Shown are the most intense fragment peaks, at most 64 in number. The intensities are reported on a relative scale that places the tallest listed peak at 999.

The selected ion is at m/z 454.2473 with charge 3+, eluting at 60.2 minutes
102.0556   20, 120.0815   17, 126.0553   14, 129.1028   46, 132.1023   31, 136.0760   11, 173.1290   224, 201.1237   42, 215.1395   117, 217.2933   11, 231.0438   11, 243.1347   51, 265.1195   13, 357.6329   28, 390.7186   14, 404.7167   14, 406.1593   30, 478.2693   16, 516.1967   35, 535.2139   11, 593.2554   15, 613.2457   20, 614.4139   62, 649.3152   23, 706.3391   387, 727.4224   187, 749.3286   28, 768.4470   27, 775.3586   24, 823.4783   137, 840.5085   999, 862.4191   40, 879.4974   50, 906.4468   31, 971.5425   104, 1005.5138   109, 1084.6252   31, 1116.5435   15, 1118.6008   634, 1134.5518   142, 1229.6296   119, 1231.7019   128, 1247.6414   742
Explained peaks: 102.06 (imm E), 132.10 (y1), 136.08 (imm Y), 215.14 (a2), 243.13 (b2), 478.27 (y8++), 614.41 (y5), 823.48 (y7-NH3), 840.51 (y7), 1118.60 (y9), 1229.63 (b10), 1247.64 (y10)
Possible identities:
1) IEYDPERRLGI	99%
Monoisotopic mass: 1359.7147 Da
Error: +4.0 ppm
Cleavages seen: 6 of 10
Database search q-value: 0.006
Protein: H/ACA ribonucleoprotein complex subunit DKC1 (DKC1, O60832)
Species: Homo sapiens

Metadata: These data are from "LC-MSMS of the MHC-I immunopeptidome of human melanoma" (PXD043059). Sample: Homo sapiens. The experiment did not involve protease digestion of the sample. Instrument: orbitrap.